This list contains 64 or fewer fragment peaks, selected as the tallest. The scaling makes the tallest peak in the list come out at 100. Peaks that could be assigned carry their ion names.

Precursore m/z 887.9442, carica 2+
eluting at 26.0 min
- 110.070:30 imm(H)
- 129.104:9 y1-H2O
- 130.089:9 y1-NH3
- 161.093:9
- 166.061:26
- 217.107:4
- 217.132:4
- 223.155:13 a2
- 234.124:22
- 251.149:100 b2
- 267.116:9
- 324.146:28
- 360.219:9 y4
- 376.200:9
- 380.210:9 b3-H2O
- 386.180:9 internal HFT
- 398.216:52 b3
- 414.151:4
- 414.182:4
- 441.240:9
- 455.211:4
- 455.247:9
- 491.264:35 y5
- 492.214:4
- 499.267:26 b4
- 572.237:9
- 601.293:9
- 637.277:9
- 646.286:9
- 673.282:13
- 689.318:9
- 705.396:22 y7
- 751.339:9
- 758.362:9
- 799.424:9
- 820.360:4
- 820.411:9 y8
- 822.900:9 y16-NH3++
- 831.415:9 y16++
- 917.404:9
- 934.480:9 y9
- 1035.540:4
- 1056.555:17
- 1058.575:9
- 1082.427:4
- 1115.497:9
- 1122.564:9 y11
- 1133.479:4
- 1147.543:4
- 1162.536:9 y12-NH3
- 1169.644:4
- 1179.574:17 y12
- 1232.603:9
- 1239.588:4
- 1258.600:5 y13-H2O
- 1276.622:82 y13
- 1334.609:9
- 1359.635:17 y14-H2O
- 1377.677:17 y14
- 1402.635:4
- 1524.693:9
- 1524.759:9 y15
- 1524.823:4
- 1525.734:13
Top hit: IHFTPGSTNDTIMGGVK (secure, 99%)
Error: +1.1 ppm
Explained intensity: 60%
Backbone bonds with an ion: 11 of 16
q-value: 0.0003
Source protein: Albumin-2-like (LOC101512722, A0A3Q7K771)
Position in protein: 197-213
Organism: Cicer arietinum
Precursor neutral mass: 1773.874 Da
Order taken from the database: S7-T8, T11-I12, G14-K17

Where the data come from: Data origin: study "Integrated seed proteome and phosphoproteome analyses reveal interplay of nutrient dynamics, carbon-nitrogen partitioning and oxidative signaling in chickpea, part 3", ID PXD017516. Sample source (organism): Cicer arietinum. Conditions of this sample: material: seed; extract: TiO2 phosphopeptide enrichment. The protease used was trypsin. Measured on TripleTOF 6600.